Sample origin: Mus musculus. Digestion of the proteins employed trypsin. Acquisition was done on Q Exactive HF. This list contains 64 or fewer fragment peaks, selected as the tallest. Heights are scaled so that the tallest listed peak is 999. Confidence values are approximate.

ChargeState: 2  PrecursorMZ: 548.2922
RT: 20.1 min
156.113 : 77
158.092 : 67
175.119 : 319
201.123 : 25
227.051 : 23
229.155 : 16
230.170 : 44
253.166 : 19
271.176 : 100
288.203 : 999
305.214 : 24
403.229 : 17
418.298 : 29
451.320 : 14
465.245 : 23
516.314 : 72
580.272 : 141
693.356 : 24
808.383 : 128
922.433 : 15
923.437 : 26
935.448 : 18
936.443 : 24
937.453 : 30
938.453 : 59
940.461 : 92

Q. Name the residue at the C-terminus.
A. R, that is, arginine.

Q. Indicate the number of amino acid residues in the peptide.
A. Residue count: 7.

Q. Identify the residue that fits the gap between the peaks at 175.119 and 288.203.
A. Measured gap 113.084 versus residue mass 113.084: a match to leucine or isoleucine (L/I).

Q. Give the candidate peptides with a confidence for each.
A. (+304.21)-DAMADIR, probability 0.85 / other, probability 0.15

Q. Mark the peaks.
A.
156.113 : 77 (?)
158.092 : 67 (y1-NH3)
175.119 : 319 (y1)
201.123 : 25 (?)
227.051 : 23 (?)
229.155 : 16 (?)
230.170 : 44 (?)
253.166 : 19 (?)
271.176 : 100 (y2-NH3)
288.203 : 999 (y2)
305.214 : 24 (whole tag)
403.229 : 17 (y3)
418.298 : 29 (?)
451.320 : 14 (?)
465.245 : 23 (?)
516.314 : 72 (?)
580.272 : 141 (?)
693.356 : 24 (b4)
808.383 : 128 (b5)
922.433 : 15 (?)
923.437 : 26 (?)
935.448 : 18 (?)
936.443 : 24 (?)
937.453 : 30 (?)
938.453 : 59 (?)
940.461 : 92 (?)

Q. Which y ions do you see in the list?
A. y1, y2 and y3.